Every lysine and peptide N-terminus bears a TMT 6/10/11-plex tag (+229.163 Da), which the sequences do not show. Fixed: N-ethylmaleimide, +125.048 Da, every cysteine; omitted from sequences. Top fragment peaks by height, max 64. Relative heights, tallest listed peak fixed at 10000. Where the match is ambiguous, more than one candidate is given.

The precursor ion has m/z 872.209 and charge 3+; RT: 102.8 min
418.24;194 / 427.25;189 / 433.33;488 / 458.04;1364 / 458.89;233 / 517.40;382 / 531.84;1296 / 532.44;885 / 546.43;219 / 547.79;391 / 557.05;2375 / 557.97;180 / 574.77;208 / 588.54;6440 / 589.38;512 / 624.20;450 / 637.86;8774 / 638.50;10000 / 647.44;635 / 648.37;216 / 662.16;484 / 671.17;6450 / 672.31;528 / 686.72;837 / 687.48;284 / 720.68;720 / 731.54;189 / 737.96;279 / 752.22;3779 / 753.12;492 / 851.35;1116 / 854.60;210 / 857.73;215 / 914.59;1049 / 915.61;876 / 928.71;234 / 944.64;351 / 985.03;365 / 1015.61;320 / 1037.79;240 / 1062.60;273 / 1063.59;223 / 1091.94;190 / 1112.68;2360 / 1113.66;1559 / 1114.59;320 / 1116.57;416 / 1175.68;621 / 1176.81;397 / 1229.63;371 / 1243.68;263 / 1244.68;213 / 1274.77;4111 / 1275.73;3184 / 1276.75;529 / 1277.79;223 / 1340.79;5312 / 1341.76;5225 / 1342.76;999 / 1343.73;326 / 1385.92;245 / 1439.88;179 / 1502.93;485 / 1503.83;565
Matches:
1) KGISAFLVPMPTPGLTLGK - confident
Modifications: only the fixed ones
Molecular formula: C114[13C]12H211N24[15N]3O29S
Matched intensity: 73%
Backbone bonds with an ion: 10 of 18
From protein: Short-chain specific acyl-CoA dehydrogenase, mitochondrial (Acads, Q07417)
Location: 208-226
Taxon: Mus musculus
Precursor neutral mass: 2613.605 Da
Peptide ends: one end was not made by the enzyme
Order not fixed by the main ion series: K1-F6, P13-L15, G18-K19
What each peak is: y2+ 433.33; y7++ 458.04; b6++ 531.84; y3+ 546.43; y9++ 557.05; b7++ 588.54; b8++ 637.86; y4+ 647.44; y4+ 13C 648.37; y11++ 671.17; b9++ 686.72; b10++ 752.22; b12++ 851.35; y7+ 914.59; y8+ 1015.61; b6+ 1062.60; b6+ 13C 1063.59; y9+ 1112.68; y9+ 13C 1113.66; b7+ 1175.68; b7+ 13C 1176.81; y10+ 1243.68; y10+ 13C 1244.68; b8+ 1274.77; b8+ 13C 1275.73; y11+ 1340.79; y11+ 13C 1341.76; y12+ 1439.88; b10+ 1502.93; b10+ 13C 1503.83

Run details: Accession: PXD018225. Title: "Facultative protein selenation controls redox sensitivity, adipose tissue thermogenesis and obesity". Taxonomy: Mus musculus. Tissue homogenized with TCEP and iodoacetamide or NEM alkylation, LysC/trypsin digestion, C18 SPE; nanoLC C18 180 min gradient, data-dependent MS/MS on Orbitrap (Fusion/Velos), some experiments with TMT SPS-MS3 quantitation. Protein digestion was performed with trypsin. Instrument: LTQ Orbitrap Velos, CID. Fragments were measured at unit resolution, so match them within 0.5 m/z.